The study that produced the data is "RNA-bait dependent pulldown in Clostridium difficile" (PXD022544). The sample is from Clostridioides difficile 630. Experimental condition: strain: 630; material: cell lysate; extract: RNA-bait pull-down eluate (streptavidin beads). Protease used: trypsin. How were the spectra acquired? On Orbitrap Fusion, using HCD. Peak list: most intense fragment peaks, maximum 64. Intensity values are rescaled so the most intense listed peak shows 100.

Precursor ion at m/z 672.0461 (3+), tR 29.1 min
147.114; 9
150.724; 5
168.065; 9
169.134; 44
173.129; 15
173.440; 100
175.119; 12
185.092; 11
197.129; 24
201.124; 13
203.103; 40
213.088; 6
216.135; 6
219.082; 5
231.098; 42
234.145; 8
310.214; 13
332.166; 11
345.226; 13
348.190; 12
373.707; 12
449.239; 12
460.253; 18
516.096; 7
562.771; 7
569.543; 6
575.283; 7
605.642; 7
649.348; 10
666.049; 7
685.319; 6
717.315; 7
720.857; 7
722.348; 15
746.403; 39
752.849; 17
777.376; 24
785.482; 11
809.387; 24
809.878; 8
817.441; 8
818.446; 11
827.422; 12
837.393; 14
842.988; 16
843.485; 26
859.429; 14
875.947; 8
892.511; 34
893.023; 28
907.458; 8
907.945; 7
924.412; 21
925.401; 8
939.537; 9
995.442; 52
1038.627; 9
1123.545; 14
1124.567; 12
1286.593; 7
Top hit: TEVDKLRLELAPSLTGGSK
Confidence: almost certain
Molecular formula: C87H152N24O30
Mass error: +2.9 ppm
Bond coverage: 10 of 18
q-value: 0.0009
Species: Clostridioides difficile
Order not fixed by the main ion series: T1-E2, K5-L10, S13-L14
Assignments:
147.114 y1
234.145 y2
348.190 y4
449.239 y5
649.348 y7
746.403 y8
373.707 y8++
817.441 y9
785.482 y15++
842.988 y16++
892.511 y17++
231.098 b2
216.135 y2-H2O
213.088 b2-H2O
203.103 a2
666.049 precursor-H2O+++
843.485 y16++ M+1
Probable co-eluting peptide: LSPVLAM[Oxidation]YKASDFDDAVR/3 at m/z 672.00, with y1 175.119, b2 201.124, y3 345.226, y4 460.253, y5 575.283, y6 722.348, y8 924.412, y9 995.442, y10 1123.545